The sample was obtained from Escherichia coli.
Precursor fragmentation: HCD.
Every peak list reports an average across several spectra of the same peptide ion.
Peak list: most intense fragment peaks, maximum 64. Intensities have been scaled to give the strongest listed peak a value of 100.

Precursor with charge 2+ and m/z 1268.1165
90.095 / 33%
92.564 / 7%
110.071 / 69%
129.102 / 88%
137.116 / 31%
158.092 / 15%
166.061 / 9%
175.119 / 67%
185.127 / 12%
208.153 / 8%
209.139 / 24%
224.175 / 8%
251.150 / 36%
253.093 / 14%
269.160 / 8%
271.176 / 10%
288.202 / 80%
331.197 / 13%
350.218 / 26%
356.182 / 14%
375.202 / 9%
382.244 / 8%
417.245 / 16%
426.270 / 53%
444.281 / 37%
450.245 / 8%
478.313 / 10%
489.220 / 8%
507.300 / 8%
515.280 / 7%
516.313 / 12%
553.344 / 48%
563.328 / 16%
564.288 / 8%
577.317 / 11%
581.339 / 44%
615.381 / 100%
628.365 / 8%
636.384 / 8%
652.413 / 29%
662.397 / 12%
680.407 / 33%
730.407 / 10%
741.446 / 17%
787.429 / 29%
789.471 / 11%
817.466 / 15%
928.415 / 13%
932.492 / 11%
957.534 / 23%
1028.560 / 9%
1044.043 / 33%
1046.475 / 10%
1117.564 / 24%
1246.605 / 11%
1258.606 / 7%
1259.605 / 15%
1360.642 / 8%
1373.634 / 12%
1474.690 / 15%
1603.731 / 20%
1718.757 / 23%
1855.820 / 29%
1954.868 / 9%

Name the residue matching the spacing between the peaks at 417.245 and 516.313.
gap=99.068; residue=valine (V); residue mass=99.068

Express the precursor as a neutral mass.
In daltons, 2534.218, from (m/z − 1.00728) × 2.

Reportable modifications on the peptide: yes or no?
Yes. Modification(s): carbamidomethylation on C13.

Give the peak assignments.
110.071 (Imm-H); 158.092 (y1-NH3); 175.119 (y1); 251.150 (internal LH); 253.093 (internal HD); 271.176 (y2-NH3); 288.202 (y2); 331.197 (b3); 350.218 (internal LHV); 417.245 (y3); 426.270 (b4-H2O); 444.281 (b4); 478.313 (internal KLHV); 489.220 (internal HVHD); 516.313 (y4); 553.344 (a5); 563.328 (b5-H2O); 581.339 (b5); 615.381 (y5); 652.413 (a6); 662.397 (b6-H2O); 680.407 (b6); 730.407 (y6); 787.429 (y7); 789.471 (a7); 817.466 (b7); 928.415 (y16 2+); 932.492 (b8); 957.534 (y9); 1046.475 (y18 2+); 1117.564 (y10); 1246.605 (y11); 1259.605 (precursor-NH3 2+); 1360.642 (y12); 1474.690 (y13); 1603.731 (y14); 1718.757 (y15); 1855.820 (y16)

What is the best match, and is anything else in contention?
TTKLHVHDENNEC[Carbamidomethyl]GIGDVVEIR (prob. 99%)

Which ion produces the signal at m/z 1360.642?
Ion y12 is the peak at m/z 1360.642: the last 12 residues (NECGIGDVVEIR), charge 1+.